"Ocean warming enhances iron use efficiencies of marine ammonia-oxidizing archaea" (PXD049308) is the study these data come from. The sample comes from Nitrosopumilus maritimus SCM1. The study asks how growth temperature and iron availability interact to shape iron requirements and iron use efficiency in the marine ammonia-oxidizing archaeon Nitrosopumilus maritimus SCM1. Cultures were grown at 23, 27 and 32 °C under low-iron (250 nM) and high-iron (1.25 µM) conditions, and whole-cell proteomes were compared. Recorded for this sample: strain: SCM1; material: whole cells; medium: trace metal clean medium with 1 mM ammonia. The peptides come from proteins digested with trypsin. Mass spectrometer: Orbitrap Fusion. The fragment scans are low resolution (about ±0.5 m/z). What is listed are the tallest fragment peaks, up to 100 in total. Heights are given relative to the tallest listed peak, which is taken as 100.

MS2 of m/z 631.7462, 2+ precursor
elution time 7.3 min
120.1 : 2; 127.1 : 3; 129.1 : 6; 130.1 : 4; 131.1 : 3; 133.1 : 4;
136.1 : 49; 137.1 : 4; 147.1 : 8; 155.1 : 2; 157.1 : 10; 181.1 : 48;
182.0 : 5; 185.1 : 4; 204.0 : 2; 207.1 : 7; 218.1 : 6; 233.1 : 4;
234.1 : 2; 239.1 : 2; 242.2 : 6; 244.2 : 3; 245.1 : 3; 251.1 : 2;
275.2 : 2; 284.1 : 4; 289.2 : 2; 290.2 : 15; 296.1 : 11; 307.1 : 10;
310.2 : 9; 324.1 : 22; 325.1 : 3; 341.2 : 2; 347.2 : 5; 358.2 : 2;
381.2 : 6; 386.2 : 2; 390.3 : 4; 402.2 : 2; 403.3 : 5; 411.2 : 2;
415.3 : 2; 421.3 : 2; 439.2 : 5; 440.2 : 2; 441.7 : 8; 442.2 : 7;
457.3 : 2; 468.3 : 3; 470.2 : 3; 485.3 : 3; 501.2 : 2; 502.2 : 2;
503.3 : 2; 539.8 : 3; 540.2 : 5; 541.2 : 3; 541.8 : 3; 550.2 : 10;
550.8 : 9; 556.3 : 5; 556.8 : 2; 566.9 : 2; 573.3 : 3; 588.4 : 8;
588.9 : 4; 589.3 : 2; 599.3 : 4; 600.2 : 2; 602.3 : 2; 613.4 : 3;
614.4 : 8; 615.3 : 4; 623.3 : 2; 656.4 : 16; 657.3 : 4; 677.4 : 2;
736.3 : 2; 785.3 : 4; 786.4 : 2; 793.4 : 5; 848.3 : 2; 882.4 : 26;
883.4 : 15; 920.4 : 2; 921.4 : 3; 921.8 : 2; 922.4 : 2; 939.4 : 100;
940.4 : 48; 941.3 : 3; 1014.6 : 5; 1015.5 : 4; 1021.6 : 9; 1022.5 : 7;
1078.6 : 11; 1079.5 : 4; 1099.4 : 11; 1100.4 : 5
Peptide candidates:
#1 YC(+57.02)GPEGC(+57.02)EYK - 0.99
Formula: C53H75N13O19S2
Monoisotopic mass: 1261.4744 Da
Intensity explained: 47%
Bond coverage: 9 of 9
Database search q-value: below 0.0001
Organism: Nitrosopumilus maritimus
Precursor neutral mass: 1261.478 Da
Fragment ions:
- 939.4: y8
- 940.4: y8 13C
- 882.4: y7
- 324.1: b2
- 656.4: y5
- 883.4: y7 13C
- 1099.4: y9
- 296.1: a2
- 550.2: y9^2+
- 307.1: b2-17
- 310.2: y2
- 441.7: y7^2+
- 147.1: y1
- 381.2: b3
- 129.1: y1-18
- 1100.4: y9 13C
- 439.2: y3
- 599.3: y4
- 657.3: y5 13C
- 785.3: y6
- 921.4: y8-18
- 600.2: y4 13C
- 786.4: y6 13C
- 440.2: y3 13C